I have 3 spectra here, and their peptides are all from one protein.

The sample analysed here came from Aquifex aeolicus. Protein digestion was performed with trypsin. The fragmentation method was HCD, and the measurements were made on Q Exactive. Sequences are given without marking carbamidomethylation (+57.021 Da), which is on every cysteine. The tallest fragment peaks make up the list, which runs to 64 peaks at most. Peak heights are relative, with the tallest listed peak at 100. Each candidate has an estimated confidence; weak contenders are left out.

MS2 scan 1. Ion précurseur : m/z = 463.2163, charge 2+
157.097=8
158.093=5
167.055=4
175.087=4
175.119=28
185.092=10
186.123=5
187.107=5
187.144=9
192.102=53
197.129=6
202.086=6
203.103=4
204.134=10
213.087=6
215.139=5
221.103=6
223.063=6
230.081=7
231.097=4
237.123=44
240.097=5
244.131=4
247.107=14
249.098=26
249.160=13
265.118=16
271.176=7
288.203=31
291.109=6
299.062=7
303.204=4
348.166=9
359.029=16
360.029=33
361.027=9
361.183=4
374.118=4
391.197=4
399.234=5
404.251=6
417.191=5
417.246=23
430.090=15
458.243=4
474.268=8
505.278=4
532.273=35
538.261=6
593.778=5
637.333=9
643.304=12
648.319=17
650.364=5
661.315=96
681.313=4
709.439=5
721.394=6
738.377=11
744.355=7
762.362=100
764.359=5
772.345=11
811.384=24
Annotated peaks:
762.362: y6
661.315: y5
237.123: a2
532.273: y4
288.203: y2
175.119: y1
417.246: y3
265.118: b2
247.107: b2-H2O
643.304: y5-H2O
271.176: y2-NH3
744.355: y6-H2O
213.087: int(TE-H2O)
158.093: y1-NH3
399.234: y3-H2O
231.097: int(TE)
203.103: int(TE-CO)
374.118: int(EDE)
Match: YTEDEIR (99%)

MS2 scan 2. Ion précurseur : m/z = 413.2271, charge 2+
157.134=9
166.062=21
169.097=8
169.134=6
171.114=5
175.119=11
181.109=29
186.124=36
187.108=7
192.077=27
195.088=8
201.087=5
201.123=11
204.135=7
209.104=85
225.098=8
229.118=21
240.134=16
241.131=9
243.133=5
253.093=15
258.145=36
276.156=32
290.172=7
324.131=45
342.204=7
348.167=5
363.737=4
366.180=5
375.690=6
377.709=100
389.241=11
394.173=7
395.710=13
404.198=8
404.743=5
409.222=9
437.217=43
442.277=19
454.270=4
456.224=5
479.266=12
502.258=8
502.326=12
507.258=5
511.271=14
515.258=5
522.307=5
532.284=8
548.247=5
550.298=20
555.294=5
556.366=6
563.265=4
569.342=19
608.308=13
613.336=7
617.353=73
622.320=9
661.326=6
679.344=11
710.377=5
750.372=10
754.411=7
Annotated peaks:
377.709: y6^2
209.104: b2
617.353: y5
324.131: b3
437.217: b4
258.145: y2-H2O
276.156: y2
181.109: a2
229.118: int(DL)
550.298: b5
253.093: int(HD)
502.326: y4
479.266: int(HDLI)
389.241: y3
679.344: b6
201.123: int(DL-CO)
409.222: a4
532.284: b5-H2O
225.098: int(HD-CO)
342.204: int(DLI)
754.411: y6
661.326: b6-H2O
366.180: int(HDL)
522.307: a5
243.133: int(IE)
Match: AHDLIEK (99%)

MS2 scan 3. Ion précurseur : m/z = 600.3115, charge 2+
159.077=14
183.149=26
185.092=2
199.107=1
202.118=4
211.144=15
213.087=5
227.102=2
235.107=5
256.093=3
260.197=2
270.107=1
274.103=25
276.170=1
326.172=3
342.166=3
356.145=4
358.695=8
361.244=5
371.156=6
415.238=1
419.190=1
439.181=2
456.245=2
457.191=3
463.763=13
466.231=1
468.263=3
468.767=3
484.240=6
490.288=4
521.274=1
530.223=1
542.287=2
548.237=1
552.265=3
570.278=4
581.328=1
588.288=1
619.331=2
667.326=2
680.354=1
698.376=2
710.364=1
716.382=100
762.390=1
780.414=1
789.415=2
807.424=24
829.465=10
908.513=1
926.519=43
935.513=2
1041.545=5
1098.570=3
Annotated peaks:
716.382: y6
926.519: y8
183.149: int(PL-CO)
274.103: b3
211.144: int(PL)
159.077: b2
463.763: y8^2
829.465: y7
358.695: y6^2
371.156: b4
484.240: b5
361.244: y3
1041.545: y9
213.087: int(DP)
356.145: int(PEE)
570.278: int(PEETL)
490.288: y4
256.093: b3-H2O
326.172: int(DPL)
457.191: int(PEET)
1098.570: y10
698.376: y6-H2O
227.102: int(PE)
619.331: y5
185.092: int(DP-CO)
456.245: a5
260.197: y2
667.326: int(PLPEET)
415.238: y7^2
521.274: y9^2
270.107: int(GDP)
466.231: b5-H2O
908.513: y8-H2O
199.107: int(PE-CO)
Match: TGDPLPEETLK (99%)

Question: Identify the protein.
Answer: 3-isopropylmalate dehydrogenase (leuB, O66607).

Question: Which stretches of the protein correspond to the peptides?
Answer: TGDPLPEETLK (52-62), YTEDEIR (164-170), AHDLIEK (314-320).

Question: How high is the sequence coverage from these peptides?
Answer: They account for 25 of the protein's 364 residues (7%).